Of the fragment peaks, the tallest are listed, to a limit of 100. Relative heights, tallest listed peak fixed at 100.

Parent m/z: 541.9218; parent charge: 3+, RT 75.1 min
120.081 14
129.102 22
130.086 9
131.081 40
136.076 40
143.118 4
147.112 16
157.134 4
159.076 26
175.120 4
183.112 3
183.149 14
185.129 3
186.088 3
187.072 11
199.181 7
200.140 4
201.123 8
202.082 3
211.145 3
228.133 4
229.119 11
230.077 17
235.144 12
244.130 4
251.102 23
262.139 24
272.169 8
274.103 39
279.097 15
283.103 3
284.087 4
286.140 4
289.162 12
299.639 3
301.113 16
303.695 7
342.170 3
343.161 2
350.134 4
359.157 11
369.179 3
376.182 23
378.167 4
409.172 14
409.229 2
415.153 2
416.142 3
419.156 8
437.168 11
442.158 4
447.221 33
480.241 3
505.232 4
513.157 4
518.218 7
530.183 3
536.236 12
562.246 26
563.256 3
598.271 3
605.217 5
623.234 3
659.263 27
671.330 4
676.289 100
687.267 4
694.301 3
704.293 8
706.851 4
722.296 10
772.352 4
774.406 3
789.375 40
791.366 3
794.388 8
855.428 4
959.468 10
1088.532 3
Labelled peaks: y1-H2O = 129.102; y1-NH3 = 130.086; a2 = 131.081; imm. Y = 136.076; y1 = 147.112; b2 = 159.076; int(AN) = 186.088; int(AD) = 187.072; int(IN-CO) = 200.140; int(VE-CO) = 201.123; int(ND-CO) = 202.082; int(IN) = 228.133; int(VE) = 229.119; int(ND) = 230.077; y2-H2O = 244.130; int(DY-CO) = 251.102; y2 = 262.139; b3 = 274.103; int(DY) = 279.097; int(VEG) = 286.140; int(NDA) = 301.113; int(IND) = 343.161; int(ADY) = 350.134; y3-NH3 = 359.157; y3 = 376.182; int(DYV) = 378.167; a4 = 409.172; int(DAND) = 416.142; b4-H2O = 419.156; b4 = 437.168; y4 = 447.221; y9++ = 480.241; b5-H2O = 518.218; b5 = 536.236; y5 = 562.246; y6-NH3 = 659.263; y6 = 676.289; a7 = 694.301; b7-H2O = 704.293; b7 = 722.296; y7-NH3 = 772.352; y7 = 789.375; y9 = 959.468; y10 = 1088.532
Hits:
1. SADYVEGLINDANDK	near certain, 99%
Calculated mass: 1622.7424 Da
Precursor error: +0.7 ppm
Bond coverage: 13 of 14
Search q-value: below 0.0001
Organism: Streptococcus mutans
Measured neutral mass: 1622.744 Da
Residues the ladder does not order: S1-A2

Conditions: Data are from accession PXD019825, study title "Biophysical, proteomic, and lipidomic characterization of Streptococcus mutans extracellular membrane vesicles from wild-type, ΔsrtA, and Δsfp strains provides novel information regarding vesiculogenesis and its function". In terms of species, the sample is from Streptococcus mutans serotype C. Experimental condition: material: cytoplasmic membrane; medium: Terleckyj defined medium; genotype: sfp deletion. The enzyme used for digestion was trypsin. MS/MS acquired on Q Exactive HF.